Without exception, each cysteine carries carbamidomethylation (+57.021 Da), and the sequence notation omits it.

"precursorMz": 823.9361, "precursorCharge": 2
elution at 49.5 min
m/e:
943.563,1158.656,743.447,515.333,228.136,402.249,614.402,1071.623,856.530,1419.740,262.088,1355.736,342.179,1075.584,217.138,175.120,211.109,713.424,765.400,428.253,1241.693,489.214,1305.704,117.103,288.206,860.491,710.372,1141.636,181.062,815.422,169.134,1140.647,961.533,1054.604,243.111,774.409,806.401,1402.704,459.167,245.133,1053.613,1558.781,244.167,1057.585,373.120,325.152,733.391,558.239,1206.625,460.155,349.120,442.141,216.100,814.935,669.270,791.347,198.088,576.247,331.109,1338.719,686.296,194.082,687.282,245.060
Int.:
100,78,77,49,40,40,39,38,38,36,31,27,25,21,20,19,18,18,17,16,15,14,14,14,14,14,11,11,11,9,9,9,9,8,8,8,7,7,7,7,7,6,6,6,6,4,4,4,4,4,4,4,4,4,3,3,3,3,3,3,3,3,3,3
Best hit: VQNM(ox)SQSIEVLNLR
P(correct): 99%
Chemical formula: C68H119N21O24S | Backbone bonds with an ion: 13 of 13 | Protein match: Noelin-3 (OLFM3, Q96PB7) | Position in protein: 93-106 | Taxon: Homo sapiens
Ion assignments: {"y8+": 943.563, "y10+": 1158.656, "y6+": 743.447, "y4+": 515.333, "b2+": 228.136, "y3+": 402.249, "y5+": 614.402, "y9+": 1071.623, "y7+": 856.530, "y12+": 1419.740, "int. NM(ox)": 262.088, "y12-CH4SO+": 1355.736, "b3+": 342.179, "y1+": 175.120, "b2-NH3+": 211.109, "y13-H2O++": 765.400, "y11-CH4SO+": 1241.693, "b4+": 489.214, "y11+": 1305.704, "y2+": 288.206, "y12++": 710.372, "y10-NH3+": 1141.636, "precursor-NH3++": 815.422, "y10-H2O+": 1140.647, "y9-NH3+": 1054.604, "int. QN": 243.111, "y13++": 774.409, "y12-NH3+": 1402.704, "y9-H2O+": 1053.613, "b3-NH3+": 325.152, "b5-H2O+": 558.239, "int. NM(ox)S": 349.120, "int. SQ": 216.100, "precursor-H2O++": 814.935, "b7+": 791.347, "int. SQ-H2O": 198.088, "b5+": 576.247, "int. NM(ox)S-H2O": 331.109, "b6-H2O+": 686.296, "b6-NH3+": 687.282}

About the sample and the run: Species of origin: Homo sapiens. Protein digestion was performed with trypsin. Fragmentation type: HCD.